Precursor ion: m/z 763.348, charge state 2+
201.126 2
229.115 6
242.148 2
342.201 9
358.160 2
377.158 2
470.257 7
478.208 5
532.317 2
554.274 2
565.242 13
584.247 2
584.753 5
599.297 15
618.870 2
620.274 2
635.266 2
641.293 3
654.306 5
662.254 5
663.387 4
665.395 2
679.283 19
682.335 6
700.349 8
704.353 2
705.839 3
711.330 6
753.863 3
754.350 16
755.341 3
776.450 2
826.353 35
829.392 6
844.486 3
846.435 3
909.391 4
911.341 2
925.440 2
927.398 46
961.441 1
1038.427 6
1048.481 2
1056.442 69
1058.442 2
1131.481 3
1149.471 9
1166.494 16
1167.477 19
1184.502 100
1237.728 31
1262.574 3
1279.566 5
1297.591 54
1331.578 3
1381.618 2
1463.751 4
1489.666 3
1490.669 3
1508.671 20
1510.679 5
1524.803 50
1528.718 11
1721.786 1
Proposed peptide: DLIQETFNSTDDK, probability 99%
PTMs: none
Molecular formula: C64H100N16O27
Monoisotopic mass: 1524.6944 Da
From protein: 26S proteasome regulatory subunit RPN1 (PDIGIT_LOCUS15498, A0A9W4USK7)
Taxon: Periconia digitata
Residues whose order the peaks leave open: D11-K13
Annotated peaks: a2 (201.126) | b2 (229.115) | int(IQ) (242.148) | b3 (342.201) | y3 (377.158) | b4 (470.257) | y4 (478.208) | y5 (565.242) | y10-NH3 2+ (584.247) | b5 (599.297) | y6-NH3 (662.254) | y6 (679.283) | b6-H2O (682.335) | b6 (700.349) | y12 2+ (705.839) | parent-H2O 2+ (754.350) | y7 (826.353) | b7-H2O (829.392) | y8-H2O (909.391) | y8 (927.398) | b8 (961.441) | y9-H2O (1038.427) | b9 (1048.481) | y9 (1056.442) | y10-H2O (1166.494) | y10-NH3 (1167.477) | y10 (1184.502) | y11-H2O (1279.566) | y11 (1297.591)

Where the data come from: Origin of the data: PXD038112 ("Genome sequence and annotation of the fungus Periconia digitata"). Taxonomy: Periconia digitata. Conditions of this sample: strain: Y3 (CNCM I-4278); material: mycelium. Proteins were digested with trypsin. Instrument = timsTOF Pro.